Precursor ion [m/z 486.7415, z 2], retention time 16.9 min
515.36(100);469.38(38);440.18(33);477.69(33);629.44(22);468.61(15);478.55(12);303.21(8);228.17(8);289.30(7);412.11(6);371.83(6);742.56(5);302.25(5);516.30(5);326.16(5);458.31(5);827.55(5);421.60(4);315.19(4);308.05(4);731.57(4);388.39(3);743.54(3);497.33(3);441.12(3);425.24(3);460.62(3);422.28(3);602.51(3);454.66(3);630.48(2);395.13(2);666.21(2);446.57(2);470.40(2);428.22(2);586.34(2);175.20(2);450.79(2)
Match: ETINPENR, probability 99%
Mods: none
Formula: C39H65N13O16
Calculated mass: 971.4672 Da
Mass error: +1.3 ppm
Bond coverage: 6 of 7
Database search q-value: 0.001
Ions assigned:
y1: 175.20
y2: 289.30
y6^2+: 371.83
y7^2+: 422.28
b4: 458.31
precursor-18^2+: 477.69
y4-18: 497.33
y4: 515.36
y4 isotope: 516.30
y5: 629.44
y5 isotope: 630.48
y6: 742.56
y6 isotope: 743.54

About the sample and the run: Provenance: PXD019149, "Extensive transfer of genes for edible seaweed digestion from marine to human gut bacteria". Sample species: Bacteroides thetaiotaomicron. Experimental condition: strain: 3731. Peptides were produced with trypsin as the protease. Precursors were fragmented using CID; instrument: LTQ Orbitrap Classic. Fragment m/z values are accurate only to about 0.5.